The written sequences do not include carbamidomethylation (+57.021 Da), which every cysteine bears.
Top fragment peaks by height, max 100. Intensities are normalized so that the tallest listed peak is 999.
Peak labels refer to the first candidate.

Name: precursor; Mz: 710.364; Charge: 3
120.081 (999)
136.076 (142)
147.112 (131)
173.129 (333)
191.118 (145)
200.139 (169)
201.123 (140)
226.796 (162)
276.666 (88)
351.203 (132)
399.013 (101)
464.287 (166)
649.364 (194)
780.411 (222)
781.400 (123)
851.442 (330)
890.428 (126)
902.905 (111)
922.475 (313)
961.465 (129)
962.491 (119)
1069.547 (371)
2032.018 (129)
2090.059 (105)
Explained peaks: 120.081 is imm(F), 147.112 is y1+, 173.129 is a2+, 201.123 is b2+, 351.203 is y3+, 464.287 is y4+, 649.364 is y6+, 780.411 is y7+, 851.442 is y8+, 890.428 is b8+, 922.475 is y9+, 961.465 is b9+, 1069.547 is y10+
Assignment: SLFEAQVDAVFAAMNALGFK [very strong]
PTMs: none
Molecular formula: C98H149N23O28S
Theoretical neutral mass: 2128.0663 Da
Matched intensity: 72%
Backbone bonds with an ion: 11 of 19
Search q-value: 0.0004
Order not fixed by the main ion series: S1-L2, F3-D8, N15-A16, G18-F19

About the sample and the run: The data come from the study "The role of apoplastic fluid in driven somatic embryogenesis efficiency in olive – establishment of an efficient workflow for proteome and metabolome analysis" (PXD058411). The sample under study is from Olea europaea subsp. europaea. Peptides were generated by digestion with trypsin. MS instrument: Orbitrap Exploris 240.